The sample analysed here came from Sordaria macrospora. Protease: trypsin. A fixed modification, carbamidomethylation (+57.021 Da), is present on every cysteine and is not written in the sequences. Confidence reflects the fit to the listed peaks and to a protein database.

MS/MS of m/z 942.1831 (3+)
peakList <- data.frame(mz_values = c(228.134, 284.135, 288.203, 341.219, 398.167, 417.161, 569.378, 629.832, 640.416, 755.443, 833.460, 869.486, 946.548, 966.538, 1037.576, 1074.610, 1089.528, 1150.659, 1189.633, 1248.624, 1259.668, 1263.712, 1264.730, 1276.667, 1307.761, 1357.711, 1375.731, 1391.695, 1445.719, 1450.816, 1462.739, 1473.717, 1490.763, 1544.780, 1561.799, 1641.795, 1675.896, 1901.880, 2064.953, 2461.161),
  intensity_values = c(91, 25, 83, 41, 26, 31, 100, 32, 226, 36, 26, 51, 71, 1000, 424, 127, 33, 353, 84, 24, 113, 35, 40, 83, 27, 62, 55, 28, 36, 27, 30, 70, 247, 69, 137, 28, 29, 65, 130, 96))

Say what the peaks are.
228.134 is b(2), 288.203 is y(2), 341.219 is b(3), 398.167 is internal-APND, 417.161 is internal-DSVD, 569.378 is y(5), 629.832 is b(11)-H2O++, 640.416 is y(6), 755.443 is y(7), 833.460 is b(7), 869.486 is y(8), 946.548 is b(8), 966.538 is y(9), 1037.576 is y(10), 1074.610 is b(9), 1150.659 is y(11), 1189.633 is b(10), 1276.667 is b(11), 1375.731 is b(12), 1490.763 is b(13), 1544.780 is b(14)-NH3, 1561.799 is b(14)

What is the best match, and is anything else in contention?
VQILQHNLQDSVDAIIAPNDAPLALR [99%]